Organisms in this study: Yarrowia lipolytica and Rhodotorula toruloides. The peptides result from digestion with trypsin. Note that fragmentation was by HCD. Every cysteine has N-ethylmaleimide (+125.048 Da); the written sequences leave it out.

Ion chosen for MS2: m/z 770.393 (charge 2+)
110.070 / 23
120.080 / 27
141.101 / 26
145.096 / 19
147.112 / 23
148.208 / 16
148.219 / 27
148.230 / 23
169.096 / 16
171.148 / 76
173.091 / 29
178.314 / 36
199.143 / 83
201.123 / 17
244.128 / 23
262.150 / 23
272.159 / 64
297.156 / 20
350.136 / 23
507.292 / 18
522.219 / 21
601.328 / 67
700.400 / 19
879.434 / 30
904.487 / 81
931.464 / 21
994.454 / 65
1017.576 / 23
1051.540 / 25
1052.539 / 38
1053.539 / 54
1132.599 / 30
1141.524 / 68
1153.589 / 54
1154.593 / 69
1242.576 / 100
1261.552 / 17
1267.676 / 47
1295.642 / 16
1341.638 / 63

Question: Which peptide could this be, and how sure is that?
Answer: VVVTFDQNEFVSR (prob. 98%)

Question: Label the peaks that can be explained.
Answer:
  262.150 y2
  879.434 y7
  994.454 y8
  1141.524 y9
  1242.576 y10
  1341.638 y11
  199.143 b2
  171.148 a2
  120.080 immonium F
Looks chimeric with: TAAYDIGFVPSAAAGK, 2+, precursor 769.90. Ions: y1 147.112, b2 173.091, b3 244.128, b5 522.219, y7 601.328, y8 700.400, y10 904.487, y12 1132.599